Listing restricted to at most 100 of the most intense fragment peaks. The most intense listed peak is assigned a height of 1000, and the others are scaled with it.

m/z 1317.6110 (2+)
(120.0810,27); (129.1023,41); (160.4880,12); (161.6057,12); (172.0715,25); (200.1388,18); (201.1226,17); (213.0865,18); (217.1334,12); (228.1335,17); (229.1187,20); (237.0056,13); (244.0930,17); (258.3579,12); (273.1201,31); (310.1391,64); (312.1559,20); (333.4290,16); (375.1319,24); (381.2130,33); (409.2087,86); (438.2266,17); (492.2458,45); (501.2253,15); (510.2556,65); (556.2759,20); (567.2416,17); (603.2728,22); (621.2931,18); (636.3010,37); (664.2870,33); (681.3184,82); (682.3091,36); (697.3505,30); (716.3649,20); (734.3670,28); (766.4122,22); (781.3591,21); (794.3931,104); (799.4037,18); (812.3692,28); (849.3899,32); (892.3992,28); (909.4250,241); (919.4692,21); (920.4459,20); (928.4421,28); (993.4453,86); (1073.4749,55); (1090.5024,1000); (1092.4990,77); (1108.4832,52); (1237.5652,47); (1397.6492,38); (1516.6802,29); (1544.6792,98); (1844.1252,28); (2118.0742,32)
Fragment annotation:
682.3091 → y6+
781.3591 → y7+
993.4453 → y9+
1090.5024 → y10+
1237.5652 → y11+
492.2458 → b4+
621.2931 → b5+
734.3670 → b6+
849.3899 → b7+
1108.4832 → b9+
1397.6492 → b12+
1544.6792 → b13+
664.2870 → y6-H2O+
1073.4749 → y10-NH3+
603.2728 → b5-H2O+
716.3649 → b6-H2O+
812.3692 → b14-H2O++
172.0715 → int. GN
200.1388 → int. NL-CO
201.1226 → int. VT
213.0865 → int. PD
228.1335 → int. NL
229.1187 → int. ID
244.0930 → int. DQ
273.1201 → int. TGN
310.1391 → int. PPD
312.1559 → int. PDV
375.1319 → int. DQM
409.2087 → int. PPDV
510.2556 → int. PPDVT
120.0810 → imm. F
Call: FSKEEIDQMFAAFPPDVTGNLDY (strong, 90%)
Formula: C120H172N26O39S | Calculated monoisotopic mass: 2633.1996 Da | Precursor mass error: +3.0 ppm | Intensity explained: 67% | Protein match: Myosin regulatory light chain 2, ventricular/cardiac muscle isoform (Myl2, P51667) | Organism: Mus musculus | Order taken from the database: F1-E4, Q8-M9, F10-A12, P15-D16, T18-Y23

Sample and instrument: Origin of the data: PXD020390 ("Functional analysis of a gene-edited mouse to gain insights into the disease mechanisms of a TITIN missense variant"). In terms of species, the sample is from Mus musculus. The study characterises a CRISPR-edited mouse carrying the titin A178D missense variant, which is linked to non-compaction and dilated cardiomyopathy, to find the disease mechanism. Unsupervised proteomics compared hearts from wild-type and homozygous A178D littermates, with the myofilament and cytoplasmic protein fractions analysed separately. Experimental condition: material: heart. enzyme=trypsin. Instrument of acquisition: Q Exactive.